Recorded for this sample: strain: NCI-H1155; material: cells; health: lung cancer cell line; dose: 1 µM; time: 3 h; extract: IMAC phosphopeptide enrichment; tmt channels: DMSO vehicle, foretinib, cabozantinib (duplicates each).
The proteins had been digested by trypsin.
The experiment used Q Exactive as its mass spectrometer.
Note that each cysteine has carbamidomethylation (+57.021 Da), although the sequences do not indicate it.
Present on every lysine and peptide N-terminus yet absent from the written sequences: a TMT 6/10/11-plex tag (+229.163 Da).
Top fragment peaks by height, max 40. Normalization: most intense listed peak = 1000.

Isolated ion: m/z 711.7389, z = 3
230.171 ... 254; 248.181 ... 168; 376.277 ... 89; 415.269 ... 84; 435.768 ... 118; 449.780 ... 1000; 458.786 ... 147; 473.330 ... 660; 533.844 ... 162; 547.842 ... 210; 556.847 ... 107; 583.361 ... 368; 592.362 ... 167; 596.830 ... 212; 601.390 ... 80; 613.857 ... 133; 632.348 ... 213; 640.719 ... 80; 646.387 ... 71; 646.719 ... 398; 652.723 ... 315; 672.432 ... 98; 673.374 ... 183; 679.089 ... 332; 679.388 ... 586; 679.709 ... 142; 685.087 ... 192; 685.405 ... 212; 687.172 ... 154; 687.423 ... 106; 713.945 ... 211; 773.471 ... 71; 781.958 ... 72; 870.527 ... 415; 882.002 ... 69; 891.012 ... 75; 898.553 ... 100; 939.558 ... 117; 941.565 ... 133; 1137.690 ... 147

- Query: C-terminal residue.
  K (lysine).

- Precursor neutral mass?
  Take the m/z, subtract 1.00728, multiply what remains by 3, and you get 2132.195 Da.

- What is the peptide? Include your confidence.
  KQNS[+79.9663]PVAPTAQPK (very high, 99%)

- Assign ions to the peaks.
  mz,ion
376.277,y1
473.330,y2
601.390,y3
672.432,y4
773.471,y5
870.527,y6
435.768,y6++
941.565,y7
1137.690,y9
415.269,b3++
596.830,b6++
632.348,b7++
898.553,b4-H3PO4
449.780,b4-H3PO4++
547.842,b6-H3PO4++
583.361,b7-H3PO4++
781.958,b11-H3PO4++
679.089,precursor-H3PO4+++
230.171,whole tag

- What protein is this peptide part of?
  Coiled-coil and C2 domain-containing protein 1A (CC2D1A, Q6P1N0), residues 452 to 464.

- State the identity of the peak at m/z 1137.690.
  The m/z 1137.690 peak is y9, meaning the last 9 residues (PVAPTAQPK), charge 1+.